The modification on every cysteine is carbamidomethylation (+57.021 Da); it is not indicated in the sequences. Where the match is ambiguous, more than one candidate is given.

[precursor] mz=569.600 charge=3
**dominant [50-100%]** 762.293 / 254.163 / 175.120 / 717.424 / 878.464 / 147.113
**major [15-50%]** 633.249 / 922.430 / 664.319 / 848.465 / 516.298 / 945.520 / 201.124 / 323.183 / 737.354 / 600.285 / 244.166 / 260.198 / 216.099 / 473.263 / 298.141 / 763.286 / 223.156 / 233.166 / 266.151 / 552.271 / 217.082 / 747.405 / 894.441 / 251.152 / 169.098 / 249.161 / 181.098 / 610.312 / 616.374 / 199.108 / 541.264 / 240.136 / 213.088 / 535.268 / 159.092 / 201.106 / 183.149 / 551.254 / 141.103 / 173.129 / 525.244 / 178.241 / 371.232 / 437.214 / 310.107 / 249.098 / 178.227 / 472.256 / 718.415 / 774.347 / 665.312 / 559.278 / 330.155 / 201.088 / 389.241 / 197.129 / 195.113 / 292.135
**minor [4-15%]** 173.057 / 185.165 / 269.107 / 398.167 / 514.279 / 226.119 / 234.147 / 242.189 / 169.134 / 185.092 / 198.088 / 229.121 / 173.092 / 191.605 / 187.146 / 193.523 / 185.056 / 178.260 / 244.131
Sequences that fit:
#1 RPS[+79.9663]PDEPMTNLELK (prob. 99%)
Molecular formula: C69H116N19O27PS
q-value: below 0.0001
Source protein: Cysteine and histidine-rich domain-containing protein 1 (Chordc1, Q9D1P4)
Residues: 108-121
Species: Mus musculus
Neutral mass: 1705.778 Da
Stretches of unproven order: R1-P2, S3-D5, N10-L11
Interpreted peaks: 147.113 [y1], 242.189 [y2-H2O], 254.163 [b2], 260.198 [y2], 323.183 [b3-H3PO4], 330.155 [PMT internal], 371.232 [y3-H2O], 389.241 [y3], 473.263 [y8^2], 535.268 [b5-H3PO4], 616.374 [y5], 633.249 [b5], 664.319 [b6-H3PO4], 717.424 [y6], 762.293 [b6], 848.465 [y7], 945.520 [y8]

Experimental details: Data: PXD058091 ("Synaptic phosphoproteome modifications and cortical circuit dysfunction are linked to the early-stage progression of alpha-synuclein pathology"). The sample was taken from Mus musculus. Sample details: strain: C57; material: sensorimotor cortex homogenate; treatment: alpha-synuclein preformed fibrils; time: 3 months post-injection; extract: phosphopeptide enrichment (PolyMAC). Protein cleavage by trypsin. The measurements used Orbitrap Fusion Lumos as the mass spectrometer and HCD for fragmentation.